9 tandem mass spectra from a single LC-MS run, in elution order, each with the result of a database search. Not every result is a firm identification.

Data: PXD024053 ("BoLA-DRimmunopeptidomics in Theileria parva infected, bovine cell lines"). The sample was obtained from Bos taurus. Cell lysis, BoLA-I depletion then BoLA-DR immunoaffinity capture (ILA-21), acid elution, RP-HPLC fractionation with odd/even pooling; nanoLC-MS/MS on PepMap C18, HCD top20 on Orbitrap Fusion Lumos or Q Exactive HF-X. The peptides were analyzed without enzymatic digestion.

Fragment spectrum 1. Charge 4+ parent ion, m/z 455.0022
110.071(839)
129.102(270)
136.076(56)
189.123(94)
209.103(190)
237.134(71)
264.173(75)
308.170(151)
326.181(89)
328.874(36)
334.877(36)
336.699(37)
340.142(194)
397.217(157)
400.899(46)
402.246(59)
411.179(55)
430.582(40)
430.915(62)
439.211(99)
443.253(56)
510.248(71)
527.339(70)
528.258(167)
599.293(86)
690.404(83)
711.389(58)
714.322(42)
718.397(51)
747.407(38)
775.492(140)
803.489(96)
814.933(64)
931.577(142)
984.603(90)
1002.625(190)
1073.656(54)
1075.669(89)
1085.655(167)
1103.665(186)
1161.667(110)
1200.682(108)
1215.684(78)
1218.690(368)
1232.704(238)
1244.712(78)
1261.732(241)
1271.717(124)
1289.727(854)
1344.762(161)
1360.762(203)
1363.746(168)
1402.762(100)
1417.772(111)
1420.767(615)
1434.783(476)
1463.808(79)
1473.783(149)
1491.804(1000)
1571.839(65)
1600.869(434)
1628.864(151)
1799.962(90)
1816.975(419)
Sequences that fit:
1. GKRGKYIKATDAMAHVA, 99%
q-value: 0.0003
Identified fragments:
110.071(839) imm(H)
129.102(270) n/a
136.076(56) imm(Y)
189.123(94) y2
209.103(190) internal AH
237.134(71) internal HV
264.173(75) b5^2
308.170(151) y3-18
326.181(89) y3
328.874(36) n/a
334.877(36) b9^3
336.699(37) b6-18^2
340.142(194) internal MAH
397.217(157) y4
400.899(46) n/a
402.246(59) b7^2
411.179(55) internal AMAH
430.582(40) b12^3
430.915(62) b12^3+i
439.211(99) internal MAHV
443.253(56) n/a
510.248(71) n/a
527.339(70) b5
528.258(167) y5
599.293(86) y6
690.404(83) b6
711.389(58) n/a
714.322(42) y7
718.397(51) n/a
747.407(38) n/a
775.492(140) a7
803.489(96) b7
814.933(64) b15^2
931.577(142) b8
984.603(90) b9-18
1002.625(190) b9
1073.656(54) n/a
1075.669(89) a10
1085.655(167) b10-18
1103.665(186) b10
1161.667(110) n/a
1200.682(108) b11-18
1215.684(78) n/a
1218.690(368) b11
1232.704(238) n/a
1244.712(78) n/a
1261.732(241) a12
1271.717(124) b12-18
1289.727(854) b12
1344.762(161) n/a
1360.762(203) n/a
1363.746(168) n/a
1402.762(100) b13-18
1417.772(111) n/a
1420.767(615) b13
1434.783(476) n/a
1463.808(79) a14
1473.783(149) b14-18
1491.804(1000) b14
1571.839(65) n/a
1600.869(434) a15
1628.864(151) b15
1799.962(90) n/a
1816.975(419) precursor

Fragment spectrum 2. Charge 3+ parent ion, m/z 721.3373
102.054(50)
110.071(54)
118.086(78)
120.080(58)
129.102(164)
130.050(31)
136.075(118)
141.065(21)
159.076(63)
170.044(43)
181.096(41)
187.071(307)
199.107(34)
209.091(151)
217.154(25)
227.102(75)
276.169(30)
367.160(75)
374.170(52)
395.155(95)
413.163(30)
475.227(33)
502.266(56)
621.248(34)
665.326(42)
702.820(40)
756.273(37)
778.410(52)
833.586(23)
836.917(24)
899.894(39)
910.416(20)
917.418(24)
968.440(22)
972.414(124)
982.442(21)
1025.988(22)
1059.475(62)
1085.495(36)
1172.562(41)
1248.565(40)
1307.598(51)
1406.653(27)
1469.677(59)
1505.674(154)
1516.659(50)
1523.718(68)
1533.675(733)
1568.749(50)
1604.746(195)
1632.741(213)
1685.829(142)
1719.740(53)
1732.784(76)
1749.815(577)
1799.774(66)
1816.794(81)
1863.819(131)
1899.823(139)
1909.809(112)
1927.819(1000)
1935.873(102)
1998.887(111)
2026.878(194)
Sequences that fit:
1. EPGEPEFKYIGNM[+15.9949]HGNEVV, 99%
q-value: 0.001
Identified fragments:
102.054(50) a1
110.071(54) imm(H)
118.086(78) y1
120.080(58) imm(F)
129.102(164) n/a
130.050(31) n/a
136.075(118) imm(Y)
141.065(21) n/a
159.076(63) internal GE-28
170.044(43) n/a
181.096(41) n/a
187.071(307) internal GE
199.107(34) a2
209.091(151) b2-18
217.154(25) y2
227.102(75) b2
276.169(30) internal FK
367.160(75) n/a
374.170(52) internal PEF
395.155(95) b4-18
413.163(30) b4
475.227(33) n/a
502.266(56) internal PEFK
621.248(34) b6-18
665.326(42) internal PEFKY
702.820(40) n/a
756.273(37) n/a
778.410(52) internal PEFKYI
833.586(23) n/a
836.917(24) n/a
899.894(39) b16-18^2
910.416(20) n/a
917.418(24) n/a
968.440(22) y17^2
972.414(124) y9
982.442(21) n/a
1025.988(22) n/a
1059.475(62) b9-18
1085.495(36) y10
1172.562(41) b10-18
1248.565(40) y11
1307.598(51) n/a
1406.653(27) n/a
1469.677(59) n/a
1505.674(154) n/a
1516.659(50) n/a
1523.718(68) y13
1533.675(733) n/a
1568.749(50) n/a
1604.746(195) n/a
1632.741(213) n/a
1685.829(142) n/a
1719.740(53) n/a
1732.784(76) y15-17
1749.815(577) y15
1799.774(66) b16-17
1816.794(81) b16
1863.819(131) n/a
1899.823(139) n/a
1909.809(112) n/a
1927.819(1000) b17-18
1935.873(102) y17
1998.887(111) n/a
2026.878(194) b18-18

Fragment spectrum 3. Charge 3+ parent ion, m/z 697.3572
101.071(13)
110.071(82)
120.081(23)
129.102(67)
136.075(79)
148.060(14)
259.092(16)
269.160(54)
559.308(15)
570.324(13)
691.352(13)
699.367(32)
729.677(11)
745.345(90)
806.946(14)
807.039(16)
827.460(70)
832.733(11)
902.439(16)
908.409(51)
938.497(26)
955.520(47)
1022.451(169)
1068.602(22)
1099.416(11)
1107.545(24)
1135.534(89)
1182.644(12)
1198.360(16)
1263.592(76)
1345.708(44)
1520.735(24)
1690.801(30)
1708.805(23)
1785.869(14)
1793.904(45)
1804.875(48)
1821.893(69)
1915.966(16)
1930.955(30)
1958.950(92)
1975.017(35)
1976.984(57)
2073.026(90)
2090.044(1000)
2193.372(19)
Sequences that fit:
1. DGRTLSDYNIQKESTLHL, 99%
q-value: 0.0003
Identified fragments:
101.071(13) imm(Q)
110.071(82) imm(H)
120.081(23) n/a
129.102(67) n/a
136.075(79) imm(Y)
148.060(14) n/a
259.092(16) n/a
269.160(54) y2
559.308(15) n/a
570.324(13) y5
691.352(13) precursor-18^3
699.367(32) y6
729.677(11) n/a
745.345(90) b7
806.946(14) n/a
807.039(16) n/a
827.460(70) y7
832.733(11) n/a
902.439(16) b16-18^2
908.409(51) b8
938.497(26) y8-17
955.520(47) y8
1022.451(169) b9
1068.602(22) y9
1099.416(11) n/a
1107.545(24) a10
1135.534(89) b10
1182.644(12) y10
1198.360(16) n/a
1263.592(76) b11
1345.708(44) y11
1520.735(24) b13
1690.801(30) b15-18
1708.805(23) b15
1785.869(14) n/a
1793.904(45) a16
1804.875(48) b16-17
1821.893(69) b16
1915.966(16) n/a
1930.955(30) a17
1958.950(92) b17
1975.017(35) y17
1976.984(57) n/a
2073.026(90) n/a
2090.044(1000) precursor
2193.372(19) n/a

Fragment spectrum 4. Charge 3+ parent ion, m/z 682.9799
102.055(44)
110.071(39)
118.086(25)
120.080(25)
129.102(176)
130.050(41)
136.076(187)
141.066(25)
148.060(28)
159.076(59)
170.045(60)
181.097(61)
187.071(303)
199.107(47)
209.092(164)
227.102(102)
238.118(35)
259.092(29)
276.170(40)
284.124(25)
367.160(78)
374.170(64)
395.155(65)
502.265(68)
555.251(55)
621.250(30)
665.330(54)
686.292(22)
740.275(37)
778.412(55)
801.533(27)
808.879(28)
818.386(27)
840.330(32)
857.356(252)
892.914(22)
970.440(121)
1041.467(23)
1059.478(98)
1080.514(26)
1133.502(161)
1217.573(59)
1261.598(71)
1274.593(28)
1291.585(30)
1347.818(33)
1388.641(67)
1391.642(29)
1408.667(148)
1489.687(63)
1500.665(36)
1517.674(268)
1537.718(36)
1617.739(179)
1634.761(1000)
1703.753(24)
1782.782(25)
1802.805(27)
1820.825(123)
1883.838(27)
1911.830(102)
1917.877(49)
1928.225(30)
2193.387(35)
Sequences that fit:
1. EPGEPEFKYIGNMHGNEV, 99%
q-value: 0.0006
Identified fragments:
102.055(44) a1
110.071(39) imm(H)
118.086(25) y1
120.080(25) imm(F)
129.102(176) n/a
130.050(41) n/a
136.076(187) imm(Y)
141.066(25) n/a
148.060(28) n/a
159.076(59) internal GE-28
170.045(60) n/a
181.097(61) n/a
187.071(303) internal GE
199.107(47) a2
209.092(164) b2-18
227.102(102) b2
238.118(35) n/a
259.092(29) n/a
276.170(40) internal FK
284.124(25) b3
367.160(78) n/a
374.170(64) internal PEF
395.155(65) b4-18
502.265(68) internal PEFK
555.251(55) y5
621.250(30) b6-18
665.330(54) internal PEFKY
686.292(22) y6
740.275(37) n/a
778.412(55) internal PEFKYI
801.533(27) n/a
808.879(28) y14-18^2
818.386(27) n/a
840.330(32) y8-17
857.356(252) y8
892.914(22) n/a
970.440(121) y9
1041.467(23) n/a
1059.478(98) b9-18
1080.514(26) n/a
1133.502(161) y10
1217.573(59) n/a
1261.598(71) y11
1274.593(28) n/a
1291.585(30) n/a
1347.818(33) n/a
1388.641(67) n/a
1391.642(29) y12-17
1408.667(148) y12
1489.687(63) n/a
1500.665(36) n/a
1517.674(268) n/a
1537.718(36) y13
1617.739(179) y14-17
1634.761(1000) y14
1703.753(24) n/a
1782.782(25) b16-18
1802.805(27) y16-18
1820.825(123) y16
1883.838(27) n/a
1911.830(102) b17-18
1917.877(49) y17
1928.225(30) n/a
2193.387(35) n/a

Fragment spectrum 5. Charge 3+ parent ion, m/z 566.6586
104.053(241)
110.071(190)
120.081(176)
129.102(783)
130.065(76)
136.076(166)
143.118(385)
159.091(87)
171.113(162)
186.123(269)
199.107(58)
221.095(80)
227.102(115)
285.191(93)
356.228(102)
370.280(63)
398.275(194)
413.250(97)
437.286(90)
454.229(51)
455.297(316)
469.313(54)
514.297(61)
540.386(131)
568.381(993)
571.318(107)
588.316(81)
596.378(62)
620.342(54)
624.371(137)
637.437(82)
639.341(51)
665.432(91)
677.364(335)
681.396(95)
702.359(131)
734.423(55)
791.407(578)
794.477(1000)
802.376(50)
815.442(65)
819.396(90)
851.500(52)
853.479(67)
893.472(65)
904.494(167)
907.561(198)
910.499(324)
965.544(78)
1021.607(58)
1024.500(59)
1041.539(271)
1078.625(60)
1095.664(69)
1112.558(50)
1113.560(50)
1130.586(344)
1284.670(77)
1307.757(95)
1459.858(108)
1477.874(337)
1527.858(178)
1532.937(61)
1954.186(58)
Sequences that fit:
1. AVGKVIPELNGKLTGMA, 99%
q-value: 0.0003
Identified fragments:
104.053(241) imm(M)
110.071(190) n/a
120.081(176) n/a
129.102(783) n/a
130.065(76) n/a
136.076(166) n/a
143.118(385) a2
159.091(87) n/a
171.113(162) b2
186.123(269) internal GK
199.107(58) internal PE-28
221.095(80) y2
227.102(115) internal PE
285.191(93) internal VGK
356.228(102) b4
370.280(63) n/a
398.275(194) internal GKVI
413.250(97) internal LNGK
437.286(90) b5-18
454.229(51) internal PELN
455.297(316) b5
469.313(54) n/a
514.297(61) n/a
540.386(131) a6
568.381(993) b6
571.318(107) n/a
588.316(81) n/a
596.378(62) n/a
620.342(54) y6
624.371(137) n/a
637.437(82) a7
639.341(51) internal PELNGK
665.432(91) b7
677.364(335) y7
681.396(95) n/a
702.359(131) n/a
734.423(55) n/a
791.407(578) y8
794.477(1000) b8
802.376(50) n/a
815.442(65) n/a
819.396(90) n/a
851.500(52) n/a
853.479(67) n/a
893.472(65) n/a
904.494(167) y9
907.561(198) b9
910.499(324) n/a
965.544(78) n/a
1021.607(58) b10
1024.500(59) n/a
1041.539(271) n/a
1078.625(60) b11
1095.664(69) n/a
1112.558(50) n/a
1113.560(50) y11-17
1130.586(344) y11
1284.670(77) n/a
1307.757(95) n/a
1459.858(108) b15-18
1477.874(337) b15
1527.858(178) y15
1532.937(61) n/a
1954.186(58) n/a

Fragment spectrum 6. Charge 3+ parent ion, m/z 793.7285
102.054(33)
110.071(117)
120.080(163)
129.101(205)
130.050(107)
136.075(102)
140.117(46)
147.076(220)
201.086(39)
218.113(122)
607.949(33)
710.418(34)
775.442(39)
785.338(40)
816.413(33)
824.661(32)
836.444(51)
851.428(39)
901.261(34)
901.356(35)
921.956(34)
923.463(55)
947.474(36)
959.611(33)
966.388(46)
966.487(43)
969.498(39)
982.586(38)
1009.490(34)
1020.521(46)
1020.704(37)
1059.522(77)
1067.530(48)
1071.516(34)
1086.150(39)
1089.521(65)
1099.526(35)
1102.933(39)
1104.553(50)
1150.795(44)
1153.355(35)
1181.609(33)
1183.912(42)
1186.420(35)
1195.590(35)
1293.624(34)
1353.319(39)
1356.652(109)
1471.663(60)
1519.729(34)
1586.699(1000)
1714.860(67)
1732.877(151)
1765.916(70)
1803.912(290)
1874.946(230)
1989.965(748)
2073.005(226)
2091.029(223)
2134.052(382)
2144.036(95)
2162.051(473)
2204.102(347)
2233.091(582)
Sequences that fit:
1. RNYIALNEDLRSWTAADTAAQ, 45%
2. RDYIALNQDLRSWTAADTAAQ, 45%
Different peptides fit this precursor.
Identified fragments, assuming the first:
102.054(33) imm(E)
110.071(117) n/a
120.080(163) n/a
129.101(205) n/a
130.050(107) y1-17
136.075(102) imm(Y)
140.117(46) n/a
147.076(220) y1
201.086(39) y2-17
218.113(122) y2
607.949(33) n/a
710.418(34) n/a
775.442(39) n/a
785.338(40) n/a
816.413(33) b13^2
824.661(32) n/a
836.444(51) n/a
851.428(39) n/a
901.261(34) n/a
901.356(35) n/a
921.956(34) n/a
923.463(55) n/a
947.474(36) n/a
959.611(33) n/a
966.388(46) n/a
966.487(43) n/a
969.498(39) n/a
982.586(38) n/a
1009.490(34) n/a
1020.521(46) n/a
1020.704(37) n/a
1059.522(77) n/a
1067.530(48) n/a
1071.516(34) b9-18
1086.150(39) n/a
1089.521(65) b9
1099.526(35) n/a
1102.933(39) n/a
1104.553(50) n/a
1150.795(44) n/a
1153.355(35) n/a
1181.609(33) n/a
1183.912(42) n/a
1186.420(35) n/a
1195.590(35) n/a
1293.624(34) n/a
1353.319(39) n/a
1356.652(109) n/a
1471.663(60) n/a
1519.729(34) n/a
1586.699(1000) n/a
1714.860(67) b14-18
1732.877(151) b14
1765.916(70) n/a
1803.912(290) b15
1874.946(230) b16
1989.965(748) b17
2073.005(226) b18-18
2091.029(223) b18
2134.052(382) a19
2144.036(95) b19-18
2162.051(473) b19
2204.102(347) n/a
2233.091(582) b20

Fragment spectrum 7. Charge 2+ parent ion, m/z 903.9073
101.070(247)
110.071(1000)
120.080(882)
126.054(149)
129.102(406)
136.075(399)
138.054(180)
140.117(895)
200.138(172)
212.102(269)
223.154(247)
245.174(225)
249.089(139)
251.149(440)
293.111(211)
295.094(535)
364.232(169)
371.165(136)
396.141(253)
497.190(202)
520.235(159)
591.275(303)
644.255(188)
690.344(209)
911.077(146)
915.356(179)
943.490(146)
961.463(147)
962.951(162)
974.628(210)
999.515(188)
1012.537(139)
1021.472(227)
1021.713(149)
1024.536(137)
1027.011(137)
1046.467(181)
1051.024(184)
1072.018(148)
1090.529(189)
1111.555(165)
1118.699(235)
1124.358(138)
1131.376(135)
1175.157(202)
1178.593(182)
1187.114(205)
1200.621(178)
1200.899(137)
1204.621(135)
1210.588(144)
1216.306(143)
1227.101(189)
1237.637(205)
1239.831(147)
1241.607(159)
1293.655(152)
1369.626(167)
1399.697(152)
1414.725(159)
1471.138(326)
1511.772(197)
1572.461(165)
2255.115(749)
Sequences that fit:
1. AGAEYVVESTGVFTTM[+15.9949]E, 90%
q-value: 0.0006
Identified fragments:
101.070(247) a2
110.071(1000) n/a
120.080(882) imm(F)
126.054(149) n/a
129.102(406) n/a
136.075(399) imm(Y)
138.054(180) n/a
140.117(895) n/a
200.138(172) n/a
212.102(269) n/a
223.154(247) n/a
245.174(225) n/a
249.089(139) n/a
251.149(440) n/a
293.111(211) n/a
295.094(535) y2
364.232(169) n/a
371.165(136) n/a
396.141(253) y3
497.190(202) y4
520.235(159) n/a
591.275(303) b6
644.255(188) y5
690.344(209) b7
911.077(146) n/a
915.356(179) n/a
943.490(146) n/a
961.463(147) n/a
962.951(162) n/a
974.628(210) n/a
999.515(188) n/a
1012.537(139) n/a
1021.472(227) n/a
1021.713(149) n/a
1024.536(137) n/a
1027.011(137) n/a
1046.467(181) b11-18
1051.024(184) n/a
1072.018(148) n/a
1090.529(189) n/a
1111.555(165) n/a
1118.699(235) n/a
1124.358(138) n/a
1131.376(135) n/a
1175.157(202) n/a
1178.593(182) n/a
1187.114(205) n/a
1200.621(178) n/a
1200.899(137) n/a
1204.621(135) n/a
1210.588(144) n/a
1216.306(143) n/a
1227.101(189) n/a
1237.637(205) n/a
1239.831(147) n/a
1241.607(159) n/a
1293.655(152) n/a
1369.626(167) n/a
1399.697(152) n/a
1414.725(159) n/a
1471.138(326) n/a
1511.772(197) n/a
1572.461(165) n/a
2255.115(749) n/a

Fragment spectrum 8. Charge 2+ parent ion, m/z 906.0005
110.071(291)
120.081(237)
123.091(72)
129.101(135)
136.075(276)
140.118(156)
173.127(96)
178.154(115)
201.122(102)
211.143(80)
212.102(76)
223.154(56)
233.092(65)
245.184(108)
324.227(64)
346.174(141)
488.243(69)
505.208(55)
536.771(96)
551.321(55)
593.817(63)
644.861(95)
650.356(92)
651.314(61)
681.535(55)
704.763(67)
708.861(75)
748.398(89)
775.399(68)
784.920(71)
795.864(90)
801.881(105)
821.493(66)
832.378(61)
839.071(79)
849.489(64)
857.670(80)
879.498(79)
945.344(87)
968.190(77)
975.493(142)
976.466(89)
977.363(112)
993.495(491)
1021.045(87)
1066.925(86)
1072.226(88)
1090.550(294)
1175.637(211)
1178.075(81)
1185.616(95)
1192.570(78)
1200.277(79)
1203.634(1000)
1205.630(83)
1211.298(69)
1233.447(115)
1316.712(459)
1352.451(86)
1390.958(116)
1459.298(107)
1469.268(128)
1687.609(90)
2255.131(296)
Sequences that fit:
1. GTTNFKVSASPLLYSLI, 90%
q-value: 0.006
Identified fragments:
110.071(291) n/a
120.081(237) imm(F)
123.091(72) n/a
129.101(135) n/a
136.075(276) imm(Y)
140.118(156) n/a
173.127(96) internal SL-28
178.154(115) n/a
201.122(102) internal SL
211.143(80) internal PL
212.102(76) n/a
223.154(56) n/a
233.092(65) n/a
245.184(108) y2
324.227(64) internal PLL
346.174(141) n/a
488.243(69) b10-18^2
505.208(55) n/a
536.771(96) b11-18^2
551.321(55) n/a
593.817(63) n/a
644.861(95) n/a
650.356(92) b13-17^2
651.314(61) n/a
681.535(55) n/a
704.763(67) n/a
708.861(75) n/a
748.398(89) b7
775.399(68) b15-17^2
784.920(71) n/a
795.864(90) n/a
801.881(105) n/a
821.493(66) n/a
832.378(61) n/a
839.071(79) n/a
849.489(64) n/a
857.670(80) n/a
879.498(79) n/a
945.344(87) n/a
968.190(77) n/a
975.493(142) b10-18
976.466(89) b10-17
977.363(112) n/a
993.495(491) b10
1021.045(87) n/a
1066.925(86) n/a
1072.226(88) n/a
1090.550(294) b11
1175.637(211) a12
1178.075(81) n/a
1185.616(95) b12-18
1192.570(78) n/a
1200.277(79) n/a
1203.634(1000) b12
1205.630(83) n/a
1211.298(69) n/a
1233.447(115) n/a
1316.712(459) b13
1352.451(86) n/a
1390.958(116) n/a
1459.298(107) n/a
1469.268(128) n/a
1687.609(90) n/a
2255.131(296) n/a

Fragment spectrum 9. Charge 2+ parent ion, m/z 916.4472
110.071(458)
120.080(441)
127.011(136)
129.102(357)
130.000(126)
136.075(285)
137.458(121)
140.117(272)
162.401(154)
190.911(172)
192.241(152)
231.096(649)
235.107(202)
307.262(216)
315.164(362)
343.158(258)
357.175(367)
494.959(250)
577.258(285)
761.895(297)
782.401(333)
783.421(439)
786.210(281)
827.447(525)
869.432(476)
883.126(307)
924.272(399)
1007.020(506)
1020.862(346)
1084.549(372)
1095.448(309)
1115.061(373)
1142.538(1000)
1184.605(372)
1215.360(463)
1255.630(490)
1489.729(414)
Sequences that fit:
1. DGGIYAISWSPDSTHLL, 90%
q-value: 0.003
Identified fragments:
110.071(458) imm(H)
120.080(441) n/a
127.011(136) n/a
129.102(357) n/a
130.000(126) n/a
136.075(285) imm(Y)
137.458(121) n/a
140.117(272) n/a
162.401(154) n/a
190.911(172) n/a
192.241(152) n/a
231.096(649) n/a
235.107(202) n/a
307.262(216) n/a
315.164(362) a4
343.158(258) b4
357.175(367) n/a
494.959(250) n/a
577.258(285) b6
761.895(297) n/a
782.401(333) y7
783.421(439) n/a
786.210(281) n/a
827.447(525) n/a
869.432(476) y8
883.126(307) n/a
924.272(399) n/a
1007.020(506) n/a
1020.862(346) n/a
1084.549(372) n/a
1095.448(309) n/a
1115.061(373) n/a
1142.538(1000) y10
1184.605(372) n/a
1215.360(463) n/a
1255.630(490) y11
1489.729(414) y13